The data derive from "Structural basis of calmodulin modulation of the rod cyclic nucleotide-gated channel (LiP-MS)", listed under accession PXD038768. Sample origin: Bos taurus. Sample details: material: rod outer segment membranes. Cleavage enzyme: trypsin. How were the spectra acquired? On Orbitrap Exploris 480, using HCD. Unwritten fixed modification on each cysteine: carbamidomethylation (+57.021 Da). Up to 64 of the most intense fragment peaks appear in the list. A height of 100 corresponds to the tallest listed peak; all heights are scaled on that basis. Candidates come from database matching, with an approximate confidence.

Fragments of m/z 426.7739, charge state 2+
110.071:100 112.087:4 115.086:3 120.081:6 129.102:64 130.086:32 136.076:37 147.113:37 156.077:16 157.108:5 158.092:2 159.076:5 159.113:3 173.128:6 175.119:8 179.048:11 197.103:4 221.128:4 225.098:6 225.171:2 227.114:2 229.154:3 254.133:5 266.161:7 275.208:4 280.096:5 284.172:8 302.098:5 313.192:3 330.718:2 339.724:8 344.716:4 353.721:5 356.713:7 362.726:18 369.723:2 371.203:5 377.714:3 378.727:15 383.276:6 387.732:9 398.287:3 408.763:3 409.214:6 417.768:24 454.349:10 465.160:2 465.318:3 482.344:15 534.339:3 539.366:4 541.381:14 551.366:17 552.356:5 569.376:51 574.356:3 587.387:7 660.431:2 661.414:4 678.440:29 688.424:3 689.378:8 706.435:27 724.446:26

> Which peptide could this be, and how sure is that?
* RLLVSHK, high, 90%

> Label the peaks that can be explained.
110.071 imm(H), 129.102 y1-18, 569.376 b5, 147.113 y1, 130.086 y1-17, 678.440 a6, 706.435 b6, 417.768 precursor-18^2+, 551.366 b5-18, 482.344 b4, 541.381 a5, 454.349 a4, 284.172 y2, 266.161 y2-18, 225.098 int. SH, 383.276 b3, 371.203 y3, 353.721 b6^2+, 112.087 imm(R-17), 197.103 int. SH-28, 344.716 b6-18^2+, 465.318 b4-17, 688.424 b6-18

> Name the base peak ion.
Ion: imm(H). m/z: 110.071. Corresponds to the immonium ion of histidine.

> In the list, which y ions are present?
y1, y2 and y3.